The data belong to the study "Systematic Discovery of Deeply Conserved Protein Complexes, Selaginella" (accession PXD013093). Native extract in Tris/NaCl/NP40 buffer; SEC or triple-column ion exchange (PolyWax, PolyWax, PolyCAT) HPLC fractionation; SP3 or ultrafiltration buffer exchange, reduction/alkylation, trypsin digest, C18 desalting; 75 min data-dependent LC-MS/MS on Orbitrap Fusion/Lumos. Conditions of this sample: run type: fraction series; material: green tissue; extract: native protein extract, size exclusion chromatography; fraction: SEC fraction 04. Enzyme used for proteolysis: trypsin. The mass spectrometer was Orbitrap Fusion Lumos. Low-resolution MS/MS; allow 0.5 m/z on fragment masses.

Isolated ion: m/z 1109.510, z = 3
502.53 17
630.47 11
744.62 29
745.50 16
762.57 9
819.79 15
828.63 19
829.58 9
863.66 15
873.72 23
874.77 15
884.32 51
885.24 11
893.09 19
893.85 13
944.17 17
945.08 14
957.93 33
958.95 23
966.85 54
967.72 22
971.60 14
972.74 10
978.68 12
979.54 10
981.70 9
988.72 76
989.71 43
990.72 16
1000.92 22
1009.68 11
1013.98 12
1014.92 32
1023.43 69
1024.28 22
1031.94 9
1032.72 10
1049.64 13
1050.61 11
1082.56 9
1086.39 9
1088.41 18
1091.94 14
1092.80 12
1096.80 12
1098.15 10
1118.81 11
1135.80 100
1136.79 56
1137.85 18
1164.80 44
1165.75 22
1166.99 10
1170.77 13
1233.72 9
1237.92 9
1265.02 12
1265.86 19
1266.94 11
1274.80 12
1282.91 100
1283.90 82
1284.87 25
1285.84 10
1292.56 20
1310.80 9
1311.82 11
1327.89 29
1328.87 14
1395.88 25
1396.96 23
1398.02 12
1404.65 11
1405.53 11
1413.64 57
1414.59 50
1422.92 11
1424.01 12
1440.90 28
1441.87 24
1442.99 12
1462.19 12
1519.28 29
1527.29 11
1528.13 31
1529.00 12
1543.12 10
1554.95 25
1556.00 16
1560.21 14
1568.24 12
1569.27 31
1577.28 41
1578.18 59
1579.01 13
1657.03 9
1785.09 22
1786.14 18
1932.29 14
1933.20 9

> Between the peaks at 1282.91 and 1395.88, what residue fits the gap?
The separation is 112.97, consistent with leucine or isoleucine (L/I) at residue mass 113.08.

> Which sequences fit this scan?
#1 SLGNQDFTDADYLNTEFLFFDENQDLVR, very strong

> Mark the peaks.
y4 at 502.53; y5 at 630.47; y6 at 744.62; y6 13C at 745.50; b7 at 762.57; b15-H2O²⁺ at 819.79; b15²⁺ at 828.63; b8 at 863.66; y7 at 873.72; y7 13C at 874.77; b16-H2O²⁺ at 884.32; b16²⁺ at 893.09; y15²⁺ at 944.17; b17²⁺ at 966.85; b9 at 978.68; y8 at 988.72; y8 13C at 989.71; y16²⁺ at 1000.92; b18²⁺ at 1023.43; b10-NH3 at 1032.72; b10 at 1049.64; b10 13C at 1050.61; b19²⁺ at 1096.80; y9 at 1135.80; y9 13C at 1136.79; b11 at 1164.80; b11 13C at 1165.75; y10-NH3 at 1265.86; y10-NH3 13C at 1266.94; y10 at 1282.91; y10 13C at 1283.90; b22²⁺ at 1292.56; b12-NH3 at 1310.80; b12 at 1327.89; b12 13C at 1328.87; y11 at 1395.88; y11 13C at 1396.96; b13 at 1440.90; b13 13C at 1441.87; y12 at 1543.12; b14 at 1554.95; b14 13C at 1556.00; b16 at 1785.09; b16 13C at 1786.14

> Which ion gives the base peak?
Peak at m/z 1135.80, assigned y9: the last 9 residues (FDENQDLVR), charge 1+.

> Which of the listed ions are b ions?
b7, b8, b9, b10, b11, b12, b13, b14, b15, b16, b17, b18, b19 and b22.

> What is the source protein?
Tyrosinase copper-binding domain-containing protein (SELMODRAFT_178277, D8SB51), residues 383 to 410 (not unique: other genes encoding it, 3).